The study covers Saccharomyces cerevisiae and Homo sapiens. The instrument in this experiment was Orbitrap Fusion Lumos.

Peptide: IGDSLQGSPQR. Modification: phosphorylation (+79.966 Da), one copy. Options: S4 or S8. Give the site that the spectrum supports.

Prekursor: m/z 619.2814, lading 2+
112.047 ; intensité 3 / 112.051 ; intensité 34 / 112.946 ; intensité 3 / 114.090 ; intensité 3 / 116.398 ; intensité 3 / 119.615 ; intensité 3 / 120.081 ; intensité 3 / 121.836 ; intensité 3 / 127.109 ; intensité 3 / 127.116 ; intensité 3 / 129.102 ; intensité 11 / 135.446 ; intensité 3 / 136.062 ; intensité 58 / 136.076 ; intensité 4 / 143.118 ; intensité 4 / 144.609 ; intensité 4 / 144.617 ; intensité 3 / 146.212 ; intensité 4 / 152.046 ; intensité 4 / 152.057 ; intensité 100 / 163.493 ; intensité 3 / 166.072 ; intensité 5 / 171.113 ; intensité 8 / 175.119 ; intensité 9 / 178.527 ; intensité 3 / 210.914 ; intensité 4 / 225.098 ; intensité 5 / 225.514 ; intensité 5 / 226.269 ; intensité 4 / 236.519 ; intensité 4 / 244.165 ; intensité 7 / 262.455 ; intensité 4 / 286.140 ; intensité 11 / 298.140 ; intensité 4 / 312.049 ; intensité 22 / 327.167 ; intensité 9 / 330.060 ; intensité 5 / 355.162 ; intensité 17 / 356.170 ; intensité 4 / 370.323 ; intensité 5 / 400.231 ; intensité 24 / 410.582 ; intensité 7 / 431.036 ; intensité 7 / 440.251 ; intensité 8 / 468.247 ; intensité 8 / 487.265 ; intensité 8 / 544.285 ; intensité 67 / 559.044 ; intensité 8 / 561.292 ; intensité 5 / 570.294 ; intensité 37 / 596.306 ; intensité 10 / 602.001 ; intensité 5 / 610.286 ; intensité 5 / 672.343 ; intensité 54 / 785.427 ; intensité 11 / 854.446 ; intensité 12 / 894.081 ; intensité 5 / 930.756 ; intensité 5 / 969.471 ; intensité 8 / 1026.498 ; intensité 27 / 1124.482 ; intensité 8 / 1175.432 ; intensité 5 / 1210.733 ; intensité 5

Localization to S4 is in line with y5 at 544.285, y6 at 672.343 and y7 at 785.427; localization to S8 is not. site: S4 | peptide: IGDS(ph)LQGSPQR.

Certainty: 0.99
Assigned peaks:
- a2, 143.118
- b2, 171.113
- y1, 175.119
- b3, 286.140
- b4-H3PO4, 355.162
- b4-H3PO4 isotope, 356.170
- y3, 400.231
- b5-H3PO4, 468.247
- y4, 487.265
- y5, 544.285
- precursor-H3PO4^2+, 570.294
- b6-H3PO4, 596.306
- y6, 672.343
- y7, 785.427
- y8-H3PO4, 854.446
- y9-H3PO4, 969.471
- y10-H3PO4, 1026.498
- y10, 1124.482